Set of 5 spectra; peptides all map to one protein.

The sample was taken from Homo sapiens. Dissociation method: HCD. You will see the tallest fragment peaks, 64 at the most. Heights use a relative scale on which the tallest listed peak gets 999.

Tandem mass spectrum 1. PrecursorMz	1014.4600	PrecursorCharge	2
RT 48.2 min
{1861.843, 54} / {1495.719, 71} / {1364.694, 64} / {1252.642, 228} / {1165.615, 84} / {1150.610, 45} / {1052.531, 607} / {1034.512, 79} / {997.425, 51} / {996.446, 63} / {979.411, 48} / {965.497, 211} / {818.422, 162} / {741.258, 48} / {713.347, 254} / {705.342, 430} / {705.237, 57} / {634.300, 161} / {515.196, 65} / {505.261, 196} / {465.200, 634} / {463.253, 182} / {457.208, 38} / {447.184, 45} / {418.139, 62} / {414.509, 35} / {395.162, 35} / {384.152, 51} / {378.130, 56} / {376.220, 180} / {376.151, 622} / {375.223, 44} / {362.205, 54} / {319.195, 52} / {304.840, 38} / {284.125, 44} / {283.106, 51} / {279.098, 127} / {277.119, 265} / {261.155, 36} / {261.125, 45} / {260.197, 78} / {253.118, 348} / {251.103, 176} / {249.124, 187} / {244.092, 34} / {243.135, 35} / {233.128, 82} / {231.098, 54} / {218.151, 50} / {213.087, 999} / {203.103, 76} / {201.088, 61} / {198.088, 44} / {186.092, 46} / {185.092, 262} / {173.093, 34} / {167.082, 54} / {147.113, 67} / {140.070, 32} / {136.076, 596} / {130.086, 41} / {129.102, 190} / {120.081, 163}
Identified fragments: [(147.113, "y1 +K"), (218.151, "y2 +A"), (319.195, "y3 +T"), (376.220, "y4 +G"), (505.261, "y5 +E"), (634.300, "y6 +E"), (705.342, "y7 +A"), (818.422, "y8 +L"), (965.497, "y9 +F"), (1052.531, "y10 +S"), (1165.615, "y11 +I"), (1252.642, "y12 +S"), (1495.719, "y14 +DQ"), (231.098, "b2 +TE"), (129.102, "y1-H2O"), (130.086, "y1-NH3"), (1034.512, "y10-H2O"), (213.087, "b2-H2O"), (384.152, "b5-H2O"), (515.196, "b6-H2O"), (203.103, "a2"), (173.093, "TA internal"), (201.088, "AE internal"), (244.092, "DQ internal"), (120.081, "imm F")]
Leading candidate: TEGGGMDQSISFLAEEGTAK
Est. probability: 99%
Alternative assignments: n/a

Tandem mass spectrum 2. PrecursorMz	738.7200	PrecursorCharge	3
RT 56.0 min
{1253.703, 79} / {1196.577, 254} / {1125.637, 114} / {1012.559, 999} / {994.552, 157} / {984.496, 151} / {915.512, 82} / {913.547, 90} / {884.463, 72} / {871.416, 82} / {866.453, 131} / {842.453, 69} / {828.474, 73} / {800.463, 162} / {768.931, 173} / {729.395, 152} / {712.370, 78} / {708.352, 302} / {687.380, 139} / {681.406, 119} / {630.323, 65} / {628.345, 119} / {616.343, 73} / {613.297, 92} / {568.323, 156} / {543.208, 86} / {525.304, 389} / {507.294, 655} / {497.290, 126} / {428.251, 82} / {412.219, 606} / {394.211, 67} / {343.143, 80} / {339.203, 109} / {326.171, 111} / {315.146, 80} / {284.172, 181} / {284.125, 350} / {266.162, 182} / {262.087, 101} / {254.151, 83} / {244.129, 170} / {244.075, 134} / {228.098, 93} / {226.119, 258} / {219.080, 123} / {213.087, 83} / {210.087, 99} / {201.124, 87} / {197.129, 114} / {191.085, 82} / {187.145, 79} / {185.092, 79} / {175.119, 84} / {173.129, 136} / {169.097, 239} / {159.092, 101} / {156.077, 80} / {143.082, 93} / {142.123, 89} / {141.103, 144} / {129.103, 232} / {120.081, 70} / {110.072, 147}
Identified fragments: [(284.172, "y2 +HK"), (497.290, "y4 +NV"), (568.323, "y5 +A"), (681.406, "y6 +L"), (828.474, "y7 +F"), (915.512, "y8 +S"), (1012.559, "y9 +P"), (1125.637, "y10 +L"), (768.931, "y14²⁺"), (262.087, "b2 +C[Carbamidomethyl]T"), (129.103, "y1-H2O"), (266.162, "y2-H2O"), (994.552, "y9-H2O"), (244.075, "b2-H2O"), (343.143, "b3-H2O"), (284.125, "PAD internal"), (412.219, "PADK internal"), (428.251, "ADKL internal"), (525.304, "PADKL internal"), (630.323, "PSFLAN internal"), (110.072, "imm H"), (120.081, "imm F")]
Leading candidate: C[Carbamidomethyl]TVSMVPADKLPSFLANVHK
Est. probability: 99%
Alternative assignments: n/a

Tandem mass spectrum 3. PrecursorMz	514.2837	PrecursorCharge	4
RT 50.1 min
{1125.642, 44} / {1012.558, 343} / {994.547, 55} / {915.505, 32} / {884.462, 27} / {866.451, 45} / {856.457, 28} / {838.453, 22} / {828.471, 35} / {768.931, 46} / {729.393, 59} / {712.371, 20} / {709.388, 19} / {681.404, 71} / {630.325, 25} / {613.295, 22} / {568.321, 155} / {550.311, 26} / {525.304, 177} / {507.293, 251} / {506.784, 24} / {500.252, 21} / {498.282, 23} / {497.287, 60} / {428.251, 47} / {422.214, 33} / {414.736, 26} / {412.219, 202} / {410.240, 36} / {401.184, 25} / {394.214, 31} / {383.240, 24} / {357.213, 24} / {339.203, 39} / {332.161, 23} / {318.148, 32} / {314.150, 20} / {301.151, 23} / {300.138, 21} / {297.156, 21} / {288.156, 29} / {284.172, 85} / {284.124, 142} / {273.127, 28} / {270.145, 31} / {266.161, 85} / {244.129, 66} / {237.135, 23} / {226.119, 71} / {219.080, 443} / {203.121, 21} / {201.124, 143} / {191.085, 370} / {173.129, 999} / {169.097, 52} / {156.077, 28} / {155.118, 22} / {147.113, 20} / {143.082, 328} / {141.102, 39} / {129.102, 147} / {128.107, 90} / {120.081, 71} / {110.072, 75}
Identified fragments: [(147.113, "y1 +K"), (284.172, "y2 +H"), (383.240, "y3 +V"), (497.287, "y4 +N"), (568.321, "y5 +A"), (681.404, "y6 +L"), (828.471, "y7 +F"), (414.736, "y7²⁺"), (915.505, "y8 +S"), (1012.558, "y9 +P"), (506.784, "y9²⁺"), (1125.642, "y10 +L"), (768.931, "y14²⁺"), (201.124, "b2 +TV"), (288.156, "b3 +S"), (129.102, "y1-H2O"), (266.161, "y2-H2O"), (994.547, "y9-H2O"), (270.145, "b3-H2O"), (401.184, "b4-H2O"), (500.252, "b5-H2O"), (173.129, "a2"), (141.102, "PA-CO internal"), (169.097, "PA internal"), (191.085, "SM-CO internal"), (219.080, "SM internal"), (237.135, "VH internal"), (244.129, "DK internal"), (284.124, "PAD internal"), (300.138, "VSM-H2O internal"), (314.150, "PSF-H2O internal"), (318.148, "VSM internal"), (332.161, "PSF internal"), (357.213, "DKL internal"), (412.219, "PADK internal"), (422.214, "ANVH internal"), (428.251, "ADKL internal"), (525.304, "PADKL internal"), (630.325, "PSFLAN internal"), (110.072, "imm H"), (120.081, "imm F")]
Leading candidate: TVSMVPADKLPSFLANVHK
Est. probability: 99%
Alternative assignments: n/a

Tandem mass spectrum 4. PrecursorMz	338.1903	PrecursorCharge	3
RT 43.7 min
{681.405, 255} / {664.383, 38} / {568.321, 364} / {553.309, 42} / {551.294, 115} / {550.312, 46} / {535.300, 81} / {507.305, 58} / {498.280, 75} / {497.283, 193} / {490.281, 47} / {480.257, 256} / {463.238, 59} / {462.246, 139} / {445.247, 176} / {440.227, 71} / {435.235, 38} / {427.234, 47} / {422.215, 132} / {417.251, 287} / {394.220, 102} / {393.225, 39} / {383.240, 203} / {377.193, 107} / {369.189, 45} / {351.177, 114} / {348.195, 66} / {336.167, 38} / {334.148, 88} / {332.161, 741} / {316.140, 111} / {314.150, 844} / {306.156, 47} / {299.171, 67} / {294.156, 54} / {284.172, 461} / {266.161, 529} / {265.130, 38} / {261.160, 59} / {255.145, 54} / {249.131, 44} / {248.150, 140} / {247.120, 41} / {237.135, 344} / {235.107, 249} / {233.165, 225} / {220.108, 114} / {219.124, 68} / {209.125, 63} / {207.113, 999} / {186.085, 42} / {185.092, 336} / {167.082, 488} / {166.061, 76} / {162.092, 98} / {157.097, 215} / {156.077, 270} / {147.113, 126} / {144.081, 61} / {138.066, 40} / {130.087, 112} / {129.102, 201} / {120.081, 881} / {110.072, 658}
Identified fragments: [(147.113, "y1 +K"), (284.172, "y2 +H"), (383.240, "y3 +V"), (497.283, "y4 +N"), (568.321, "y5 +A"), (681.405, "y6 +L"), (185.092, "b2 +PS"), (332.161, "b3 +F"), (445.247, "b4 +L"), (129.102, "y1-H2O"), (130.087, "y1-NH3"), (266.161, "y2-H2O"), (480.257, "y4-NH3"), (551.294, "y5-NH3"), (664.383, "y6-NH3"), (167.082, "b2-H2O"), (314.150, "b3-H2O"), (427.234, "b4-H2O"), (157.097, "a2"), (417.251, "a4"), (207.113, "SF-CO internal"), (233.165, "FL-CO internal"), (235.107, "SF internal"), (237.135, "VH internal"), (261.160, "FL internal"), (299.171, "LAN internal"), (351.177, "NVH internal"), (422.215, "ANVH internal"), (110.072, "imm H"), (120.081, "imm F")]
Leading candidate: PSFLANVHK
Est. probability: 99%
Alternative assignments: n/a

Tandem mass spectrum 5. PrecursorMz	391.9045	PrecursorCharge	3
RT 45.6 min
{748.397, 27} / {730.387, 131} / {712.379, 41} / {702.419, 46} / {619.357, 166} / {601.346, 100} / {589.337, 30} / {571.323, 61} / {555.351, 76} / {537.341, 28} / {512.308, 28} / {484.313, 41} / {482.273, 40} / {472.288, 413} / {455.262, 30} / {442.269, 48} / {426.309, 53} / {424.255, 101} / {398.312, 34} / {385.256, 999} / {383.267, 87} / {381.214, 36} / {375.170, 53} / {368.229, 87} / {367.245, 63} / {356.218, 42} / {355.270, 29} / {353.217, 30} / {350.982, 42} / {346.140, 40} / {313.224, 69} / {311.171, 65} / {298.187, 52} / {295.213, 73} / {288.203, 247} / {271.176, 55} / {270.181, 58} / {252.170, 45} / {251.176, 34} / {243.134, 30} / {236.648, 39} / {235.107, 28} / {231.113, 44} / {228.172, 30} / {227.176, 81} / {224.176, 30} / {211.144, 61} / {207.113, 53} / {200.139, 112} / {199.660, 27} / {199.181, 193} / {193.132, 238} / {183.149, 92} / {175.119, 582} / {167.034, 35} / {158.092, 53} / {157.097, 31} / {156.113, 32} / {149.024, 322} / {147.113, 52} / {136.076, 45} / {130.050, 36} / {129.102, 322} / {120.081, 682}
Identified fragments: [(175.119, "y1 +R"), (288.203, "y2 +L"), (385.256, "y3 +P"), (193.132, "y3²⁺"), (472.288, "y4 +S"), (236.648, "y4²⁺"), (619.357, "y5 +F"), (748.397, "y6 +E"), (200.139, "b2 +AK"), (313.224, "b3 +L"), (426.309, "b4 +I"), (555.351, "b5 +E"), (702.419, "b6 +F"), (158.092, "y1-NH3"), (271.176, "y2-NH3"), (367.245, "y3-H2O"), (368.229, "y3-NH3"), (455.262, "y4-NH3"), (601.346, "y5-H2O"), (730.387, "y6-H2O"), (295.213, "b3-H2O"), (537.341, "b5-H2O"), (398.312, "a4"), (183.149, "PL-CO internal"), (199.181, "LI-CO internal"), (207.113, "FS-CO internal"), (211.144, "PL internal"), (227.176, "LI internal"), (235.107, "FS internal"), (243.134, "IE internal"), (355.270, "KLI internal"), (356.218, "LIE internal"), (484.313, "KLIE internal"), (120.081, "imm F")]
Leading candidate: AKLIEFSPLR
Est. probability: 99%
Alternative assignments: n/a

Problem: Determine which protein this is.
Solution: N-acetylgalactosamine kinase (GALK2, Q01415).

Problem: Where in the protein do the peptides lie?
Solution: TEGGGMDQSISFLAEEGTAK (184-203), AKLIEFSPLR (202-211), CTVSMVPADKLPSFLANVHK (407-426), TVSMVPADKLPSFLANVHK (408-426), PSFLANVHK (418-426).

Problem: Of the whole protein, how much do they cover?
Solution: 10% (48 of 458 residues).